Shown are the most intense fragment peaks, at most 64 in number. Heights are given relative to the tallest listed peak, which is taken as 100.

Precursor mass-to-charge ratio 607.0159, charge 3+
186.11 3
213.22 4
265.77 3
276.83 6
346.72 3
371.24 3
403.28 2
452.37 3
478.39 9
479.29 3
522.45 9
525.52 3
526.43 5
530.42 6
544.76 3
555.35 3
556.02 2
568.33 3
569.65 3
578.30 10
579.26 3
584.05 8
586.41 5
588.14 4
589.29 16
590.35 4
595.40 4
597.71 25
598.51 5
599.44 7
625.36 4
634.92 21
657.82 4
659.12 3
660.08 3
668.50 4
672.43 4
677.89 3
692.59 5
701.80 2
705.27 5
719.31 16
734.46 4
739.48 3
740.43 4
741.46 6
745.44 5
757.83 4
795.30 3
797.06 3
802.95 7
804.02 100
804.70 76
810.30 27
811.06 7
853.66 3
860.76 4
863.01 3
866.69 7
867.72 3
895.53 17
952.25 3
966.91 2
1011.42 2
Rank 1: VLGLTLLQKLDFPSM(ox)K, 99%
Protein match: Lactoylglutathione lyase (Glo1, Q6P7Q4); Position in protein: 52-67; Organism: Rattus norvegicus; Residues the ladder does not order: V1-L2, G3-L4, Q8-L10, P13-K16
Peak labels: y4 = 478.39, y5 = 625.36, y6 = 740.43, y9++ = 555.35, y11++ = 668.50, y12++ = 719.31, y14++ = 804.02, b2 = 213.22, b11++ = 597.71, b11-H2O++ or b11-NH3++ = 589.29, y4 13C = 479.29

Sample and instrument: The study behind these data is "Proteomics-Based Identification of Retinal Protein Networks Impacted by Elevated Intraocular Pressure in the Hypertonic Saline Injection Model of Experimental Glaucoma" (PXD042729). The sample was sourced from Rattus norvegicus. Retinal protein extraction, reduction, alkylation and trypsin digestion; nanoLC on a 15 cm EASY-Spray PepMap C18 column with a 2 h gradient; data-dependent CID MS/MS on an LTQ Orbitrap Velos Pro; two technical repeats per sample. Sample conditions: strain: Brown Norway; material: retina; health: ocular hypertension; treatment: hypertonic saline episcleral vein injection; time: 3 weeks after ocular hypertension. Protease used: trypsin. Instrument = LTQ Orbitrap Velos. Low-resolution MS/MS; allow 0.5 m/z on fragment masses.